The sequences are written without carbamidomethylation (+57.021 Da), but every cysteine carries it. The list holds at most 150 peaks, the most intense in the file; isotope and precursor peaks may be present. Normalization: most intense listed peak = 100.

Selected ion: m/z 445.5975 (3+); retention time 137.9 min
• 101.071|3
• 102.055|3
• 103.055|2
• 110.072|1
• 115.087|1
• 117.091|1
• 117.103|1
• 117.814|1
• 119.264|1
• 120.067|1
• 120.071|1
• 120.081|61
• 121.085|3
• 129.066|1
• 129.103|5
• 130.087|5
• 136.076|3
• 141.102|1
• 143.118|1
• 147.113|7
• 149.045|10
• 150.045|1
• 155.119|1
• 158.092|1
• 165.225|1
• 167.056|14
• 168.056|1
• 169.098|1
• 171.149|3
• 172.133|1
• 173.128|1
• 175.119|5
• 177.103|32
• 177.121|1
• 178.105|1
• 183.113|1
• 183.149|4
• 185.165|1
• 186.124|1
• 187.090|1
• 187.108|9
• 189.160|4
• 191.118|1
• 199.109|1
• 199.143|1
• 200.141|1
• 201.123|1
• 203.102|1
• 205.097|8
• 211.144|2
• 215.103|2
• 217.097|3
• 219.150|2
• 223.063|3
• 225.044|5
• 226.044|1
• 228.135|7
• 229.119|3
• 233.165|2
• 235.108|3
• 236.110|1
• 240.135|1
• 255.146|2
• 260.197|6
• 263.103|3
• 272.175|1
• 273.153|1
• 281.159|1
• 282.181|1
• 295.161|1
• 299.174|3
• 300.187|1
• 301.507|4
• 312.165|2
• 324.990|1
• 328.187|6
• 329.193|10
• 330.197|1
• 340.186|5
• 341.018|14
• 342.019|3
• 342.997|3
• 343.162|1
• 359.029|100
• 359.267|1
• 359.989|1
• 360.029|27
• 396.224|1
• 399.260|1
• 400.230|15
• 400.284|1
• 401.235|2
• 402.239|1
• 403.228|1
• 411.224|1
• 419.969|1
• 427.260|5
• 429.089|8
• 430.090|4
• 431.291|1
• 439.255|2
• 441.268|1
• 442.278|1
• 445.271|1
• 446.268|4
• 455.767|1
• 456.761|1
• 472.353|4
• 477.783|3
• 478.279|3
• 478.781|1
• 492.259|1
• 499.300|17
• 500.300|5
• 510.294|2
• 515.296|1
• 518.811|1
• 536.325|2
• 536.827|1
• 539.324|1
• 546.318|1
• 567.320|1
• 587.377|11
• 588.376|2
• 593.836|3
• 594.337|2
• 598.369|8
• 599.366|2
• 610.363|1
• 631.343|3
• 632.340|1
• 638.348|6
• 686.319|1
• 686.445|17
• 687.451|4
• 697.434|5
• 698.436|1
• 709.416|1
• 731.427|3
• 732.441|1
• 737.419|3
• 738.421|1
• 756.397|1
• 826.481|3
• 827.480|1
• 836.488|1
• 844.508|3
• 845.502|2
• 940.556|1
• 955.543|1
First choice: AGVAPLEVVVAGPR
Certainty: near certain
Elemental formula: C60H103N17O17; Monoisotopic mass: 1333.7718 Da; Precursor mass error: -0.8 ppm; Matched intensity: 18%; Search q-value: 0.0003; Precursor neutral mass: 1333.771 Da; Order not shown by the fragments: A1-G2
Fragment ions:
101.07,a2
102.06,Imm-E
129.07,b2
158.09,y1-NH3
175.12,y1
200.14,a3
228.14,b3
255.15,y2-NH3
272.18,y2
281.16,b4-H2O
299.17,b4
312.17,y3-NH3
329.19,y3
330.20,y3 iso1
396.22,b5
400.23,y4
401.24,y4 iso1
402.24,y4 iso2
499.30,y5
500.30,y5 iso1
510.29,y10-NH3++
518.81,y10++
598.37,y6
638.35,b7
697.43,y7
698.44,y7 iso1
737.42,b8
738.42,b8 iso1
826.48,y8
827.48,y8 iso1
836.49,b9

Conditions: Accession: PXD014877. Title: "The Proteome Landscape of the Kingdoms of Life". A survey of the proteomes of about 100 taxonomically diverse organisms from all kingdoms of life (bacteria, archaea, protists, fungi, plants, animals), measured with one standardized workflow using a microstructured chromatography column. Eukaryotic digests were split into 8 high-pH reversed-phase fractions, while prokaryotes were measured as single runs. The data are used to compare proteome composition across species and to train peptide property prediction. Conditions of this sample: organism: Gallus gallus; fraction: high-pH fraction 7. The proteins underwent trypsin digestion. Run on Q Exactive, fragmented with HCD.